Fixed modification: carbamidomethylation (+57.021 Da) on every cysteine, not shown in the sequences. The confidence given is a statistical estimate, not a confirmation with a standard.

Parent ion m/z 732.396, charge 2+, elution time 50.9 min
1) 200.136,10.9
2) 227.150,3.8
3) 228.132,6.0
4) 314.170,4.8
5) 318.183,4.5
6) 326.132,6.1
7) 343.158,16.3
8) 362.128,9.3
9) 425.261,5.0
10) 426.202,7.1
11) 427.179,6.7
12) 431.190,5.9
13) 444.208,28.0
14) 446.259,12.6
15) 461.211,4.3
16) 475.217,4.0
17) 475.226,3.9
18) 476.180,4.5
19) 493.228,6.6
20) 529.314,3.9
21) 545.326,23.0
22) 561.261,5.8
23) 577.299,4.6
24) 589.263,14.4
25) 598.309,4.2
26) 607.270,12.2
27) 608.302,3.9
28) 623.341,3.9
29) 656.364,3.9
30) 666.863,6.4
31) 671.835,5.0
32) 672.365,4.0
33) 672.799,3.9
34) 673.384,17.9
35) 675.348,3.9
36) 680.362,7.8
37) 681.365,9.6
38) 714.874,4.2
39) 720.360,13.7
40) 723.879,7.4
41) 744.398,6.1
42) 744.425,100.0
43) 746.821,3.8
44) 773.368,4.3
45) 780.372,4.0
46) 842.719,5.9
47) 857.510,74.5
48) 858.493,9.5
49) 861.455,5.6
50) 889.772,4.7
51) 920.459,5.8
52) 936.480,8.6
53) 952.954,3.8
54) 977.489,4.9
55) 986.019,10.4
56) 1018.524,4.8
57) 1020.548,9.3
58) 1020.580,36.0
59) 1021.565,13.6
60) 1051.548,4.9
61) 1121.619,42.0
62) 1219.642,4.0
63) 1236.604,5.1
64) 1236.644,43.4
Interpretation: NLDTYIAQVGELK
Assignment confidence: 99%
Elemental formula: C65H106N16O22 | Monoisotopic mass: 1462.7668 Da | Backbone bonds with an ion: 8 of 12 | Protein match: Chromosome partition protein Smc (NEF87_000731, A0ABY6HPH9) | Location: 113-125 | Residues whose order the peaks leave open: N1-L2, G10-K13
Interpreted peaks: 200.136 = a2; 228.132 = b2; 326.132 = b3-NH3; 343.158 = b3; 426.202 = b4-H2O; 427.179 = b4-NH3; 444.208 = b4; 446.259 = y4; 493.228 = internal-LDTY; 545.326 = y5; 589.263 = b5-H2O; 607.270 = b5; 656.364 = y6-NH3; 666.863 = y12-NH3(2+); 673.384 = y6; 720.360 = b6; 723.879 = prec-NH3(2+); 744.425 = y7; 773.368 = b7-H2O; 857.510 = y8; 1018.524 = b9; 1020.580 = y9; 1121.619 = y10; 1236.644 = y11

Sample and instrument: The sample analysed here came from Candidatus Lokiarchaeum ossiferum. Recorded for this sample: material: formaldehyde-crosslinked cell lysate; treatment: anti-Lokiactin antibody pull-down; extract: immunoprecipitation, on-bead digest. Peptides were produced with trypsin as the protease. Spectra from timsTOF HT.